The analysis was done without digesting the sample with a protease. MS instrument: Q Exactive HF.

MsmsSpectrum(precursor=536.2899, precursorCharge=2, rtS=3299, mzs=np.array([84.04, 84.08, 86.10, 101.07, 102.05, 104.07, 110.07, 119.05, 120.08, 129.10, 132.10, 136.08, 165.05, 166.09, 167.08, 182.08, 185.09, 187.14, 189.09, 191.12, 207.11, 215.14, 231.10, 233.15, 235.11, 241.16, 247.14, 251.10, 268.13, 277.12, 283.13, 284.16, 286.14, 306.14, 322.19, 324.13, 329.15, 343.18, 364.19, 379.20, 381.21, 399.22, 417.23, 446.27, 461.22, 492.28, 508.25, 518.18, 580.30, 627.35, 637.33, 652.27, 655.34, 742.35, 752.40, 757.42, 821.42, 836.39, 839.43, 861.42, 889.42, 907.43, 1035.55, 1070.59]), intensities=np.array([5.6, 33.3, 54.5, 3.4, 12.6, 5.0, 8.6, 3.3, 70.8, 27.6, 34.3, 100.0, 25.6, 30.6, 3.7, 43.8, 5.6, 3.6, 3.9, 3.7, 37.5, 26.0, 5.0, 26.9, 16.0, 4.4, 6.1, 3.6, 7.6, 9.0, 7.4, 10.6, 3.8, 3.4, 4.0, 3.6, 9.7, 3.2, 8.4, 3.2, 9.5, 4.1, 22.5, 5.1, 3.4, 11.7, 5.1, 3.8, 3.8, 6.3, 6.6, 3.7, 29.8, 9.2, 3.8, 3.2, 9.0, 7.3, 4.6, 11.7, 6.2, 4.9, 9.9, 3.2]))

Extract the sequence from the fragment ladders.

Precursor m/z 536.2899, charge 2+, neutral mass 1070.565 Da.

y ions read from the C-terminal end; the starting point is water plus a proton (19.018):
y1 132.10: +113.08 = L/I
y2 233.15: +101.05 = T
y4 417.23: +184.08 = a gap that could be P + S
y5 580.30: +163.07 = Y
Last y ion to whole peptide (MH+): 491.27 = a gap, not read here

Start at 1.007 (a proton) and follow the b series from the N-terminus:
b 379.20: +378.19 = a gap, not read here
b 492.28: +113.08 = L/I
b 655.34: +163.06 = Y
b 752.40: +97.06 = P
b 839.43: +87.03 = S
Whole peptide (MH+, less water) minus the last b ion: 214.13 = a gap that could be L/I + T

From these steps alone: (378.19 Da)LYPSTL. L is written for L/I.

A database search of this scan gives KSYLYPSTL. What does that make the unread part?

The gap of 378.19 is KSY, calculated 378.190.
The peptide's calculated mass is 1070.565 Da.

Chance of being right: 99%
Peak labels: 132.10 (y1), 233.15 (y2), 417.23 (y4), 580.30 (y5), 379.20 (b3), 492.28 (b4), 655.34 (b5), 752.40 (b6), 839.43 (b7), 215.14 (y2-H2O), 399.22 (y4-H2O), 637.33 (b5-H2O), 821.42 (b7-H2O), 627.35 (a5), 268.13 (PST-H2O internal), 286.14 (PST internal), 364.19 (SYL internal), 84.08 (imm. K-NH3), 86.10 (imm. L/I), 136.08 (imm. Y)
Probable co-eluting peptide: YAALHGEFY (2+), giving 182.08 (y1), 235.11 (b2), 306.14 (b3), 329.15 (y2), 652.27 (y5), 742.35 (b7), 836.39 (y7), 889.42 (b8), 907.43 (y8)